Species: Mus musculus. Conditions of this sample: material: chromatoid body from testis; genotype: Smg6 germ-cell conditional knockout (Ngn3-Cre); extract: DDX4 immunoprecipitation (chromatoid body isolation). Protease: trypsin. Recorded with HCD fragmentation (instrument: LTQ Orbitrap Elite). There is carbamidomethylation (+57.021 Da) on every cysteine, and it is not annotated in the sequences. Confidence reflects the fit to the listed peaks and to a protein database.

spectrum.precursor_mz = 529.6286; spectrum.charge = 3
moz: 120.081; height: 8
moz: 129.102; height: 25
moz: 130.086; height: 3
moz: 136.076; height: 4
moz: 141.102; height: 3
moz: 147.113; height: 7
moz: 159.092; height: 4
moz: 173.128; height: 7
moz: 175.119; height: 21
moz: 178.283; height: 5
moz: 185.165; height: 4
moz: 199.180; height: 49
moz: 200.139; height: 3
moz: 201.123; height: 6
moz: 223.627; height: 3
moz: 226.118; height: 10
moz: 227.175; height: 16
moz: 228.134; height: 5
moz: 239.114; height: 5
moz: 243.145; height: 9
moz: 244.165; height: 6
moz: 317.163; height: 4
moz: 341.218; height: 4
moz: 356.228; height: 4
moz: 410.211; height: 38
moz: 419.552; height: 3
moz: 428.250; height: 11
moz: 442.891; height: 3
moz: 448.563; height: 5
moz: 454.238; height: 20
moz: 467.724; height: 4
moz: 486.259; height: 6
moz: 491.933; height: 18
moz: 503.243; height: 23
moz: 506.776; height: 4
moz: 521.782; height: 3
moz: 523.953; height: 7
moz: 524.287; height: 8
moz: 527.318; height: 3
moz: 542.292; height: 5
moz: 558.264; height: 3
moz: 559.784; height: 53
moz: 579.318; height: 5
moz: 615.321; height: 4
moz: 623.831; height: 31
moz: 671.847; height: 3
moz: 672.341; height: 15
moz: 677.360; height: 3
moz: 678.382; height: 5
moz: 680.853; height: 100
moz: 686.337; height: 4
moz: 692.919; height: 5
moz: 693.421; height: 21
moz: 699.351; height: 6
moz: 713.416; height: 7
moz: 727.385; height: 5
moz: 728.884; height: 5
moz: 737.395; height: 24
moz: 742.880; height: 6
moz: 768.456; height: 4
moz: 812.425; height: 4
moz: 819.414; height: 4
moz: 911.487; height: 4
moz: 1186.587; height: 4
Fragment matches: 680.853 -> y11^2 | 559.784 -> y9^2 | 199.180 -> a2 | 410.211 -> y6^2 | 623.831 -> y10^2 | 737.395 -> y12^2 | 503.243 -> y8^2 | 175.119 -> y1 | 454.238 -> y11^3 | 491.933 -> y12^3 | 227.175 -> b2 | 672.341 -> y11-17^2 | 428.250 -> int(KLAD) | 243.145 -> int(NK) | 524.287 -> p-17^3 isotope | 523.953 -> p-17^3 | 228.134 -> int(LN) | 728.884 -> y12-17^2 | 819.414 -> y6 | 356.228 -> int(LNK) | 341.218 -> b3 | 467.724 -> y7^2 | 768.456 -> b7 | 615.321 -> y10-17^2 | 671.847 -> y11-18^2 | 223.627 -> y3^2 | 200.139 -> int(LN-28) | 558.264 -> y4-17
Best match: LLNKLADLMERDR [secure, 99%]
Modifications: none | Elemental formula: C67H119N21O21S | Calculated monoisotopic mass: 1585.8610 Da | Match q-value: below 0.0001 | Precursor neutral mass: 1585.864 Da